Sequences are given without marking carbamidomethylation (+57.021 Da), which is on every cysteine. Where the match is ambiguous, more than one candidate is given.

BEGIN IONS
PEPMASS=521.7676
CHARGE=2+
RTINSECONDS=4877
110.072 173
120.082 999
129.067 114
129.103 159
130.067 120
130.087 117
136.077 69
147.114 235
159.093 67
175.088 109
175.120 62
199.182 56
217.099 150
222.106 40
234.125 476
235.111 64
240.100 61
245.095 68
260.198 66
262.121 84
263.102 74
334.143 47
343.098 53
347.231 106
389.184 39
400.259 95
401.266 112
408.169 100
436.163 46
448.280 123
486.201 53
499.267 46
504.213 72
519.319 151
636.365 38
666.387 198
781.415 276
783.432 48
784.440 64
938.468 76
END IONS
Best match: NFDFATSIK
Probability correct: 0.99
Other candidates: none close
Modified residues: none | Molecular formula: C48H71N11O15 | Precursor mass error: +7.2 ppm | Matched intensity: 64% | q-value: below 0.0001 | Observed mass: 1041.521 Da
Matched peaks:
120.082 → F immonium
129.103 → y1-H2O
130.087 → y1-NH3
147.114 → y1
234.125 → a2
235.111 → internal FD-CO
245.095 → b2-NH3
260.198 → y2
262.121 → b2
263.102 → internal FD
334.143 → internal DFA
347.231 → y3
448.280 → y4
519.319 → y5
666.387 → y6
781.415 → y7

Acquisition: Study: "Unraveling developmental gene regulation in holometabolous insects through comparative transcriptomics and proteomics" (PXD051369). The sample was taken from Bombyx mori. Cleaved with trypsin. Fragmentation: HCD; instrument: Orbitrap Exploris 480.